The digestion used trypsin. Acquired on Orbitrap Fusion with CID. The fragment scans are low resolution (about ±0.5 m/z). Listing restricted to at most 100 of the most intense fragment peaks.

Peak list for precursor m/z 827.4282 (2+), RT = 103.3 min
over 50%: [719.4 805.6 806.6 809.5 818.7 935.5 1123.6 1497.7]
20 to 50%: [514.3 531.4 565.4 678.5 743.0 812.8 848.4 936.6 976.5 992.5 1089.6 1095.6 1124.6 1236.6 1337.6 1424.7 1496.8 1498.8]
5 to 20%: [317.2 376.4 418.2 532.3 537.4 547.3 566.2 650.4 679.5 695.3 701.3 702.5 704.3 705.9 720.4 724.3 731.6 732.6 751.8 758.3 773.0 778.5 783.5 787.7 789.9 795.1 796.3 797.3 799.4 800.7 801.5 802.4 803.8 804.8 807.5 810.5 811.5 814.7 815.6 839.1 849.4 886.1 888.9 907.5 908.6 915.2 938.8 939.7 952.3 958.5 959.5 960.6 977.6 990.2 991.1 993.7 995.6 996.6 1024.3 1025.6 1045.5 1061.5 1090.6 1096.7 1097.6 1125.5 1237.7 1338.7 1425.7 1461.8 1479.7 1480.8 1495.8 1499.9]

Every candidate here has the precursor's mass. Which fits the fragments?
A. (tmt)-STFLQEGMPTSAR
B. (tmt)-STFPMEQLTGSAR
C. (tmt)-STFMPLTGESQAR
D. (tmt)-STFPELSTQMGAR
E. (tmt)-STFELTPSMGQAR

Answer: A
Matched ions (b and y): 16 for A, 9 for B, 8 for C, 9 for D and 10 for E.

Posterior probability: 0.99
Peak annotations:
y5 531.4
y7 719.4
y8 848.4
y9 976.5
y10 1089.6
y11 1236.6
y12 1337.6
b1 317.2
b2 418.2
b3 565.4
b4 678.5
b6 935.5
b7 992.5
b8 1123.6
b12 1479.7
y5-17 514.3
y7-18 701.3
y9-18 958.5
y9-17 959.5
b3-18 547.3
b12-18 1461.8
a3 537.4
a4 650.4
a5 778.5
a6 907.5
a8 1095.6
parent-18^2+ 818.7
y5 isotope 532.3
b3 isotope 566.2
b4 isotope 679.5
y7 isotope 720.4
y8 isotope 849.4
b6 isotope 936.6
y9-17 isotope 960.6
y9 isotope 977.6
b7 isotope 993.7
y10 isotope 1090.6
b8 isotope 1124.6
y11 isotope 1237.7
y12 isotope 1338.7
b12 isotope 1480.8